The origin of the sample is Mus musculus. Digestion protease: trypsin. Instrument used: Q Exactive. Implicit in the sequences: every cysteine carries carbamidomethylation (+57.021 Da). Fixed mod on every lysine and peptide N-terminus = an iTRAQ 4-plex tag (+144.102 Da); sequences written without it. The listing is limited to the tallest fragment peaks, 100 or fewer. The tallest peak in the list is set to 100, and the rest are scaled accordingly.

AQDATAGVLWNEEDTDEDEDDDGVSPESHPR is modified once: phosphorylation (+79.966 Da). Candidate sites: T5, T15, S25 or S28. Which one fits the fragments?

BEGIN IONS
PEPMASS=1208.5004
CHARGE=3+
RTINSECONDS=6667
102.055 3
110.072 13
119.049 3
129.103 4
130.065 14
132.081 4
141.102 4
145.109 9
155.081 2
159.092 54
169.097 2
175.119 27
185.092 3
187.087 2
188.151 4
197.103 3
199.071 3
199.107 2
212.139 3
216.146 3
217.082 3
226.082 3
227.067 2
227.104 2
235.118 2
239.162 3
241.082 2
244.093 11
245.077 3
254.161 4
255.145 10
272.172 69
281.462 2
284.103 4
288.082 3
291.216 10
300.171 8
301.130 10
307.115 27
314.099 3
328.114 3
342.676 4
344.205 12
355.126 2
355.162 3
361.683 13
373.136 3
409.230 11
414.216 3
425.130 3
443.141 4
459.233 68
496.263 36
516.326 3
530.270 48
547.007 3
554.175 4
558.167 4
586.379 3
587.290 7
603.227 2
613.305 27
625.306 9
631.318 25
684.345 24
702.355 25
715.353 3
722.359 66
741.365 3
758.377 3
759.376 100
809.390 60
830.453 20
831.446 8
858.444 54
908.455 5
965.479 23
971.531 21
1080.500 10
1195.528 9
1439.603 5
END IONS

The evidence from b6 at 702.355, b7 at 759.376 and b8 at 858.444 fits T15 and not T5. For y7 at 809.390, y9 at 965.479 and y10 at 1080.500, T15 gives a match and placement on S25 gives none. y4 at 496.263, y6 at 722.359 and y7 at 809.390 will fit T15 but will not fit S28. The site turns out to be T15: AQDATAGVLWNEEDT[Phospho]DEDEDDDGVSPESHPR.

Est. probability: 99%
Ions assigned:
y1 +R	175.119
y2 +P	272.172
y3 +H	409.230
y4 +S	496.263
y5 +E	625.306
y6 +P	722.359
y6++	361.683
y7 +S	809.390
y8 +V	908.455
y9 +G	965.479
y10 +D	1080.500
y11 +D	1195.528
y13 +ED	1439.603
b1 +A	216.146
b2 +Q	344.205
b3 +D	459.233
b4 +A	530.270
b5 +T	631.318
b6 +A	702.355
b7 +G	759.376
b8 +V	858.444
b9 +L	971.531
y2-H2O	254.161
y2-NH3	255.145
b5-H2O	613.305
b6-H2O	684.345
b7-H2O	741.365
a1	188.151
a8	830.453
int(SP)	185.092
int(ES-H2O)	199.071
int(PE-CO)	199.107
int(ES)	217.082
int(ED-H2O)	227.067
int(PE)	227.104
int(HP)	235.118
int(QD)	244.093
int(ED)	245.077
int(DDG)	288.082
int(LW)	300.171
int(WN)	301.130
int(NEE-H2O)	355.126
int(NEE)	373.136
int(LWN)	414.216
imm(E)	102.055
imm(H)	110.072
imm(W)	159.092
whole tag	145.109